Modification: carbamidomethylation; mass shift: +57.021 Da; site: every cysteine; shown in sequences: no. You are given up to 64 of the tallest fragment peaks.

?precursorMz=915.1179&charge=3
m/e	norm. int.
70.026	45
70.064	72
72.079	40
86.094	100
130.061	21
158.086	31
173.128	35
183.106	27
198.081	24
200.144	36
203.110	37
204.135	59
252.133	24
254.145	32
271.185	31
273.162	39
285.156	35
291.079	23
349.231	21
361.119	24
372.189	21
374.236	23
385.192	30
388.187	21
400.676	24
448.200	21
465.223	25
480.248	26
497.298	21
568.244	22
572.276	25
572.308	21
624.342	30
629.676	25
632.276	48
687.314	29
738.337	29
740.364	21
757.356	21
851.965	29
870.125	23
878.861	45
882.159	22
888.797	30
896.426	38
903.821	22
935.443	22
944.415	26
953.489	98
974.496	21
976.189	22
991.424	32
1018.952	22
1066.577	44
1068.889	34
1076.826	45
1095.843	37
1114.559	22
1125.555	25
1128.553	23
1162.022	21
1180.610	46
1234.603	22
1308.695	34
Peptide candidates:
#1 ISSVNAMSALCEATGANISE(+14.02)VSYAVGK: 0.40
#2 something unlisted: 0.60
Measured neutral mass: 2742.332 Da
What each peak is:
72.079,immonium V
86.094,immonium L/I
173.128,a2
204.135,y2
285.156,internal-VNA
361.119,internal-CEA
372.189,internal-SVNA
374.236,y4
572.308,b6
624.342,y6
953.489,y9
974.496,b10
1066.577,y10
1180.610,y11
1308.695,y13

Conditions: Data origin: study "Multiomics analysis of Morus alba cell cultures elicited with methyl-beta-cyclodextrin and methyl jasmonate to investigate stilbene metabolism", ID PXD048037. The sample under study is from Morus alba. Experimental condition: material: suspension culture cells; extract: total protein, phenol extraction, tryptic digest; treatment: control (unelicited); time: 72 h. Enzyme used for proteolysis: trypsin. Fragmentation: CID; instrument: 6550 iFunnel Q-TOF LC/MS.